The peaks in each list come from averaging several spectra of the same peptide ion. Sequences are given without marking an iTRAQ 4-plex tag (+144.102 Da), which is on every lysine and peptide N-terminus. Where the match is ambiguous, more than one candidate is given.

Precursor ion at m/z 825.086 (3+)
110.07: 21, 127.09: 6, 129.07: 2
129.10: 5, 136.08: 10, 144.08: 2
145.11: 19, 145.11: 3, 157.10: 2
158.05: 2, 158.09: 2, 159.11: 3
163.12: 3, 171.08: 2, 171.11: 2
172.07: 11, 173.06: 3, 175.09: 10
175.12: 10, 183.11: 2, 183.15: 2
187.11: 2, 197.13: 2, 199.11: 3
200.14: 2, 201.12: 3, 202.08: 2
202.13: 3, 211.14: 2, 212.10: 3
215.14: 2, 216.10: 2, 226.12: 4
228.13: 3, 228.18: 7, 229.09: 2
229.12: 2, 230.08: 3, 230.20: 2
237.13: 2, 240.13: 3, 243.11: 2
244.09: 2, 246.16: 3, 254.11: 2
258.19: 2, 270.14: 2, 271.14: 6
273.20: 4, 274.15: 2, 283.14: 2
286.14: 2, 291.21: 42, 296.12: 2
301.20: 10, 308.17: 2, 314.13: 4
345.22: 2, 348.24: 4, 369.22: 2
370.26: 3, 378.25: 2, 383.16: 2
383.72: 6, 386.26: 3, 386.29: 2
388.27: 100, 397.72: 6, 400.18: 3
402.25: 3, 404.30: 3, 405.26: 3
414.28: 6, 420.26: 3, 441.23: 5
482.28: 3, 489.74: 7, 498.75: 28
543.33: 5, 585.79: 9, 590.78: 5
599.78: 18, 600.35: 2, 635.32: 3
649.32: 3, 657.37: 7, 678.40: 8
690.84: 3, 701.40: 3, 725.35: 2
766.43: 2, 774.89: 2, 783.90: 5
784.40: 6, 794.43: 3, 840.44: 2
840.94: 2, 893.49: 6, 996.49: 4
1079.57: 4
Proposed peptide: GVLEGGHSDW(ox)VTSVSTPTDPK [0.99]
Explained intensity: 60%
Backbone bonds with an ion: 14 of 20
Order not fixed by the main ion series: T12-T16, P17-D19
Peak identities: 110.07 (immonium H); 145.11 (intact tag); 159.11 (int SV-CO); 171.11 (int TP-CO); 183.11 (int VT-H2O); 187.11 (int SV); 199.11 (int TP); 201.12 (int VT); 202.13 (b1); 244.09 (int EGG); 273.20 (a2); 286.14 (int STP); 291.21 (y1); 296.12 (int PTD-H2O); 301.20 (b2); 314.13 (int PTD); 370.26 (y2-H2O); 386.29 (a3); 388.27 (y2); 397.72 (b7++); 414.28 (b3); 441.23 (b8++); 489.74 (b9-H2O++); 498.75 (b9++); 543.33 (b4); 590.78 (b10-H2O++); 599.78 (b10++); 600.35 (b5); 649.32 (b11++); 657.37 (b6); 690.84 (b12-H2O++); 701.40 (y5); 766.43 (a7); 794.43 (b7); 996.49 (b9)

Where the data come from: The material is from Plasmodium falciparum. Fragmentation was carried out by HCD.